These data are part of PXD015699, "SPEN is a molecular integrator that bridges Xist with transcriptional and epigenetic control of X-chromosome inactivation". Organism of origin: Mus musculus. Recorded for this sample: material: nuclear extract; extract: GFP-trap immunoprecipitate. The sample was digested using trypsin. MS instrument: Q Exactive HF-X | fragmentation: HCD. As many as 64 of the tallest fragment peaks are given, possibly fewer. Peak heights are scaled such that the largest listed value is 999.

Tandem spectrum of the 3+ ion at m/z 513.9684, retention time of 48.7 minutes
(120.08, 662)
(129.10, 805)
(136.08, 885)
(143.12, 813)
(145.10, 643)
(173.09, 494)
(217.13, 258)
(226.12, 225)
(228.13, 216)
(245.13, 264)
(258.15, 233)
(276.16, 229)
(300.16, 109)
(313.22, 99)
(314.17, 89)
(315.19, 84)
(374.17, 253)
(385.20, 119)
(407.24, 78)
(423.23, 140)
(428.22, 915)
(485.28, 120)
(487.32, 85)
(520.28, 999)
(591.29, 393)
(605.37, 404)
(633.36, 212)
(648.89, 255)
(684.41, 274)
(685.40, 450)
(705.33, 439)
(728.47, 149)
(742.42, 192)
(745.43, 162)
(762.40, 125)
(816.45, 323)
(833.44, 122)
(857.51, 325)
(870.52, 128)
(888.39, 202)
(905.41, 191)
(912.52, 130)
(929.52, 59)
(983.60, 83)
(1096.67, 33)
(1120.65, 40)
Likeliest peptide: ATAAELLKHPFLTK - confident, 99%
Modifications: none
Chemical formula: C72H118N18O19
Mass error: +0.8 ppm
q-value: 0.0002
Residues whose order the peaks leave open: A1-T2, A4-L6, P10-K14
Labelled peaks: 120.08 imm. F; 129.10 y1-H2O; 145.10 a2; 173.09 b2; 226.12 b3-H2O; 314.17 int. AEL; 605.37 y5; 648.89 y11²⁺; 684.41 y12²⁺; 742.42 y6; 870.52 y7; 983.60 y8
Further peaks fit a co-eluting peptide: RGVDYNAEIPFEK (3+), giving 276.16 y2; 423.23 y3; 520.28 y4; 591.29 b5; 633.36 y5; 705.33 b6; 762.40 y6; 833.44 y7; 905.41 b8